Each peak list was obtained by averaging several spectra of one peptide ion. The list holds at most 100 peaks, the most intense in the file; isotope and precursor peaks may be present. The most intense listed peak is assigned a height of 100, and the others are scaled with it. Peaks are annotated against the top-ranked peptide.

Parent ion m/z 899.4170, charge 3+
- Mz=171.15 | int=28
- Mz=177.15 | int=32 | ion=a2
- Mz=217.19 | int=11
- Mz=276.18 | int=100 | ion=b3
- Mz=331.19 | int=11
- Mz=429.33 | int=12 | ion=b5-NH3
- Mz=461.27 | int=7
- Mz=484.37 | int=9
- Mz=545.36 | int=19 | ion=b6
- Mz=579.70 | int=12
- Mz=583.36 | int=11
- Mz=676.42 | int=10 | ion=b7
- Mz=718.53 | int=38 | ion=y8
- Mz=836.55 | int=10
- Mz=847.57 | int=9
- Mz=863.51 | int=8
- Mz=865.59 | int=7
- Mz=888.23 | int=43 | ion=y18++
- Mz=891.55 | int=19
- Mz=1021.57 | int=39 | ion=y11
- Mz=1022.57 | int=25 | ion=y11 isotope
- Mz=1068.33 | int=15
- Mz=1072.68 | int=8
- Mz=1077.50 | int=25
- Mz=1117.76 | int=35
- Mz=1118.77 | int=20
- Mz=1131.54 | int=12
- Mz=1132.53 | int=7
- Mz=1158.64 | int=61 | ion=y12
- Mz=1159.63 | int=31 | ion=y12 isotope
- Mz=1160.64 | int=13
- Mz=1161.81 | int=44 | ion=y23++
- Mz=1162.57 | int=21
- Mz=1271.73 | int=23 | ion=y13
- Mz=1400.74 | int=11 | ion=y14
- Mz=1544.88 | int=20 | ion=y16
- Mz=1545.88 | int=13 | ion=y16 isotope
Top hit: GFAVAVMMDTEGSEIHMGDLGGASSVK (prob. 90%)
PTMs: none; Molecular formula: C113H182N30O40S3; Monoisotopic mass: 2695.2292 Da; Matched intensity: 64%

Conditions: Origin (species): Zea mays. Precursors were fragmented using HCD. Low-resolution MS/MS; allow 0.5 m/z on fragment masses.